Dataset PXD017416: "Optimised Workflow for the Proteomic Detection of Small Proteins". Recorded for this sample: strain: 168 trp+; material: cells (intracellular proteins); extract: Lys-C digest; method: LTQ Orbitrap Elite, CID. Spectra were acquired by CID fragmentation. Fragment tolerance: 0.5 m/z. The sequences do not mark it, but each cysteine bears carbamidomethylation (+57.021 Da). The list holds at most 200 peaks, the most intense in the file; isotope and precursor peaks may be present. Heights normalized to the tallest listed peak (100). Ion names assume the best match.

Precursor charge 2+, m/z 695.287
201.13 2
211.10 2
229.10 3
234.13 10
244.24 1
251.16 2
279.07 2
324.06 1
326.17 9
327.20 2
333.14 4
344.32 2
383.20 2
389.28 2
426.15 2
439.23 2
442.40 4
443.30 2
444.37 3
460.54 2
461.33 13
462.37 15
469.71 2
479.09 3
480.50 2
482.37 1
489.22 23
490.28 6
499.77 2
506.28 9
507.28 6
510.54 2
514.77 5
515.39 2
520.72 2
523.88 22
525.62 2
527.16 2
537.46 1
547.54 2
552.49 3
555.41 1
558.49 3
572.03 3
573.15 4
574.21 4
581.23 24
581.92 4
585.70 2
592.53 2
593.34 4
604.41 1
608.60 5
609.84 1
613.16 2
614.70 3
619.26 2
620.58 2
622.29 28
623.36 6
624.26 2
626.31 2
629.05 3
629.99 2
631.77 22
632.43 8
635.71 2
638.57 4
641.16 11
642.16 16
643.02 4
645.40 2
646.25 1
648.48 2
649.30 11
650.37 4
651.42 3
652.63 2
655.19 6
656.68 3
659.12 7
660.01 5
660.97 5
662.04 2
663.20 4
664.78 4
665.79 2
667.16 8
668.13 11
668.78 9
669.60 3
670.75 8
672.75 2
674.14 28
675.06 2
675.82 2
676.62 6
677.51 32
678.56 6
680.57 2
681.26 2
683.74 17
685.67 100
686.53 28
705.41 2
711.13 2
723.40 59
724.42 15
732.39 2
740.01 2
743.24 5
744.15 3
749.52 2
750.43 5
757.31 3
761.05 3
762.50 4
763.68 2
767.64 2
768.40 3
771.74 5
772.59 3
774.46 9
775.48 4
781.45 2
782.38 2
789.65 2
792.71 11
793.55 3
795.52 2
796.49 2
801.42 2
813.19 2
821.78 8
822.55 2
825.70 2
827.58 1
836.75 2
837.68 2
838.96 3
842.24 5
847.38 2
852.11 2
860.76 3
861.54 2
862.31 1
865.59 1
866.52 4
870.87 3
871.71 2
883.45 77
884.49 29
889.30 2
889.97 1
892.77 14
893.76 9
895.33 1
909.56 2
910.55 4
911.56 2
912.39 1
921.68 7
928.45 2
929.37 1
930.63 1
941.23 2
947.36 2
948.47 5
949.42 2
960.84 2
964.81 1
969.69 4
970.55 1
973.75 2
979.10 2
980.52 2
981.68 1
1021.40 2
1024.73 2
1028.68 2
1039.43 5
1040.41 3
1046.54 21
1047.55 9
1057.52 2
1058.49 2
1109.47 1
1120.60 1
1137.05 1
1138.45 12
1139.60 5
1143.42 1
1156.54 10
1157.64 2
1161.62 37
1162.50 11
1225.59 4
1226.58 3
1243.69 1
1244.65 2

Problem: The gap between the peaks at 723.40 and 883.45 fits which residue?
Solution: gap=160.05; residue=cysteine (C) with carbamidomethylation; residue mass=160.03

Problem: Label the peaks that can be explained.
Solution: 234.13 = y2 +SK, 462.37 = y4 +EV, 622.29 = y5 +C, 723.40 = y6 +T, 883.45 = y7 +C, 1046.54 = y8 +Y, 523.88 = y8 2+, 1161.62 = y9 +D, 581.23 = y9 2+, 768.40 = b6, 928.45 = b7 +C, 1057.52 = b8 +E, 1156.54 = b9 +V, 444.37 = y4-H2O, 705.41 = y6-H2O, 326.17 = b3-H2O, 489.22 = b4-H2O, 649.30 = b5-H2O, 750.43 = b6-H2O, 1039.43 = b8-H2O, 1138.45 = b9-H2O, 1225.59 = b10-H2O, 490.28 = b4-H2O M+1, 623.36 = y5 M+1, 650.37 = b5-H2O M+1, 724.42 = y6 M+1, 884.49 = y7 M+1, 929.37 = b7 M+1, 1040.41 = b8-H2O M+1, 1047.55 = y8 M+1, 1139.60 = b9-H2O M+1, 1157.64 = b9 M+1, 1162.50 = y9 M+1, 1226.58 = b10-H2O M+1

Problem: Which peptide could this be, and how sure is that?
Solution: EVDYCTCEVSK
Match confidence: 99%

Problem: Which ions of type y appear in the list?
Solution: y2, y4, y5, y6, y7, y8 and y9.

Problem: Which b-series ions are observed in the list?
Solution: b6, b7, b8 and b9.

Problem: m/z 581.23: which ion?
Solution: That peak, m/z 581.23, is y9 2+: the last 9 residues (DYCTCEVSK), charge 2+.

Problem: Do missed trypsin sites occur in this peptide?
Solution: Missed cleavages: none.